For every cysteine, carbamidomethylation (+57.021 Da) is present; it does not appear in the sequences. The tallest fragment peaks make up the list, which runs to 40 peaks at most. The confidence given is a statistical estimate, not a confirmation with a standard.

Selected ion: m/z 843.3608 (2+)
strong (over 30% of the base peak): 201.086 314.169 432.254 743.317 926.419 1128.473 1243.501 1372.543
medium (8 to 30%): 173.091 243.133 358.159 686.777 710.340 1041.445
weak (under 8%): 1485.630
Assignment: AEIEN(deam)SDSEYDREK
Assignment confidence: 99%
Precursor mass error: +0.4 ppm
Backbone bonds with an ion: 8 of 13
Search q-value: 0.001
Precursor neutral mass: 1684.707 Da
Residues the ladder does not order: A1-E2, S8-E9, Y10-D11, R12-K14
Explained peaks: 173.09 is a2, 201.09 is b2, 243.13 is internal EI, 314.17 is b3, 358.16 is internal IEN(deam), 432.25 is y3, 686.78 is y11++, 710.34 is y5, 743.32 is y12++, 926.42 is y7, 1041.45 is y8, 1128.47 is y9, 1243.50 is y10, 1372.54 is y11, 1485.63 is y12

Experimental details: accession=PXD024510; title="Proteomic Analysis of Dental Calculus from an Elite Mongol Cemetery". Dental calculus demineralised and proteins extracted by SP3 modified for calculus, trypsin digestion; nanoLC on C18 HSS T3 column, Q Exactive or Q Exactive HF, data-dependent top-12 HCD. The sample: organism: Homo sapiens; material: dental calculus (archaeological); extract: SP3 protein extraction, trypsin digest. Proteolysis: trypsin.